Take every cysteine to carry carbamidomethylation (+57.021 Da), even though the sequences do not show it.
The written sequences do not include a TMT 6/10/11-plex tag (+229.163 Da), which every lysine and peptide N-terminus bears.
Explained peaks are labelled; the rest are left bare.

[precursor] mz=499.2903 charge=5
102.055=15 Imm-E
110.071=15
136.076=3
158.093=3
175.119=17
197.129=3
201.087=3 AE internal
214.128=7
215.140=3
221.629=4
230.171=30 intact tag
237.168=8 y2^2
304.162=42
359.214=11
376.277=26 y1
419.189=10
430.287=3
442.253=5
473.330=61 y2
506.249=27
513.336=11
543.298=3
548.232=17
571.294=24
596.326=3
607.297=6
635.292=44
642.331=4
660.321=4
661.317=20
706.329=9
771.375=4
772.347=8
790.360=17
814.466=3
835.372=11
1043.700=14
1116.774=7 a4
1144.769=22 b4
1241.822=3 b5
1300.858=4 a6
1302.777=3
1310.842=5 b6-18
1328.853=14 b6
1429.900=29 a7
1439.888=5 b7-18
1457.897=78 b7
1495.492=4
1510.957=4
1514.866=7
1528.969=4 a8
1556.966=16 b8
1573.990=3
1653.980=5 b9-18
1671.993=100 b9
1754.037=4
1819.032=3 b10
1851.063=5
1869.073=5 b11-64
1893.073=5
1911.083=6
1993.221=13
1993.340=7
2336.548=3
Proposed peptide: KKAEPSEVDM[Oxidation]NSPK (confident, 99%)
PTMs: oxidation on M10
Error: +0.9 ppm
Share of listed intensity explained: 51%
Cleavages seen: 9 of 13
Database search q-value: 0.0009
Source protein: Nucleolar RNA helicase 2 (DDX21, Q9NR30)
Order taken from the database: K1-E4, N11-S12

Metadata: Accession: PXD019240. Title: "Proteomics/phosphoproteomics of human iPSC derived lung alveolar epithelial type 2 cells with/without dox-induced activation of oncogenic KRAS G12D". The biological material was derived from Homo sapiens. Sample conditions: strain: iPSC line with NKX2-1 GFP and SFTPC tdTomato reporters; material: iPSC-derived alveolar epithelial type 2 cells; genotype: doxycycline-inducible KRAS G12D in AAVS1; extract: whole proteome; tmt mix: doxycycline vs vehicle. The digesting enzyme was trypsin. For these measurements the instrument was Q Exactive HF-X. The peak lists were processed by MaxQuant, which moves fragments of known charge to their 1+ m/z.